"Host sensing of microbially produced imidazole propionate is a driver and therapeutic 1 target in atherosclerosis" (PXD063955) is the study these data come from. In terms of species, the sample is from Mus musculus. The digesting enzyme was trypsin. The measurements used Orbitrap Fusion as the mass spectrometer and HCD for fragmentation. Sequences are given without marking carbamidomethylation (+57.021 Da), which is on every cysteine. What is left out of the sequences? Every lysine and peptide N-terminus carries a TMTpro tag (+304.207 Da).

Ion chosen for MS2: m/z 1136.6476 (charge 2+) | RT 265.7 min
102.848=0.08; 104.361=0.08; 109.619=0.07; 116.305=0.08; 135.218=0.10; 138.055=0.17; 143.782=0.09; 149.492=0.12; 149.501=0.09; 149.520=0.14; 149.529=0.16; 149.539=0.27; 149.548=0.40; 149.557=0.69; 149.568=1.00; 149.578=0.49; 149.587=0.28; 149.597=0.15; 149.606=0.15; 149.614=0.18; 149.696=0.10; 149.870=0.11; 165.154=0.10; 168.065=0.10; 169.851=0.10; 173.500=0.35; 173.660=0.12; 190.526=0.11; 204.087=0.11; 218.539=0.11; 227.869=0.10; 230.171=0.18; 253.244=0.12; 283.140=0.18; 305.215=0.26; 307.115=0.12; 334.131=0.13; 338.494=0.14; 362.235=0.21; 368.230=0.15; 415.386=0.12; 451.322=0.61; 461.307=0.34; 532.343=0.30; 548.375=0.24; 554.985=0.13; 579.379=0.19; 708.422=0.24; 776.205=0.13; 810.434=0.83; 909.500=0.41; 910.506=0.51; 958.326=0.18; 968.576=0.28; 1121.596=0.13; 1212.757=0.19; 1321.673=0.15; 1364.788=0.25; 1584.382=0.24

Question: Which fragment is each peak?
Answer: y_1 451.322, y_2 579.379, y_3 708.422, y_5 968.576, b_1 362.235, b_2 461.307, b_3 532.343, b_5 810.434, b_6 909.500, int(PNA) 283.140, whole tag 305.215

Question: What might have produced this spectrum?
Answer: GVAYDVPNAIFLEQK
P(correct): 99%

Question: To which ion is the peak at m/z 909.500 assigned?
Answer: The peak at m/z 909.500 is the ion b_6, which here means the first 6 residues (GVAYDV), charge 1+.

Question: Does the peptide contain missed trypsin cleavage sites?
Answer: Missed sites: 0.

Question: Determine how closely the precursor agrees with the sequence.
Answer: Calculated m/z: 1136.6453; error: +2.0 ppm.